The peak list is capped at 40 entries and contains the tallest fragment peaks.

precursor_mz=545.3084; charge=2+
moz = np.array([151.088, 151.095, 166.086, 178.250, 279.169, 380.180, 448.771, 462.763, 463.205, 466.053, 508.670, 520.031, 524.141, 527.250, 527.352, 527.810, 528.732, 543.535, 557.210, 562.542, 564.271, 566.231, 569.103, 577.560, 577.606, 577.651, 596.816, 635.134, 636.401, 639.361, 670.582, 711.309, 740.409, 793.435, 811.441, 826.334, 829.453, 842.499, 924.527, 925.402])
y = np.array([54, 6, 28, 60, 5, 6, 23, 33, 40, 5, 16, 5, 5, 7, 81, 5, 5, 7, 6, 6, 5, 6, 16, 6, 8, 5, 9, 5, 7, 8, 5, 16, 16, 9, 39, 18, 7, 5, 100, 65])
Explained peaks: 166.086 [y1+ +F], 279.169 [y2+ +L], 829.453 [y7+], 639.361 [b5+], 740.409 [b6+ +T], 811.441 [b7+ +A], 924.527 [b8+ +L], 462.763 [b8++], 793.435 [b7-H2O+]
Top hit: LFQHITALF
Reliability: secure, 99%
PTMs: none | Elemental formula: C54H80N12O12 | Calculated mass: 1088.6019 Da | Share of listed intensity explained: 32% | Taxon: Homo sapiens
Probably co-isolated: QYSNAFDVF [z=2] - 380.180 [y3+], 527.250 [y4+], 711.309 [b6+], 826.334 [b7+], 925.402 [b8+]

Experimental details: Taxon: Homo sapiens. HLA class I immunoaffinity purification with pan-HLA antibody W6/32 from CD34-enriched progenitor cells; peptides separated on 25 cm PepMap nano-LC column, 90 min gradient, Orbitrap Fusion Lumos, data-dependent top-speed CID, m/z 400–650. Sample details: material: CD34-enriched hematopoietic progenitor cells from mobilized blood; clinical group: benign (no hematological malignancy); extract: HLA class I peptides (W6/32 immunoaffinity); method: nano-LC-MS/MS, Orbitrap Fusion Lumos, CID, positive. Enzyme: none (no digestion step). Dissociation method: CID.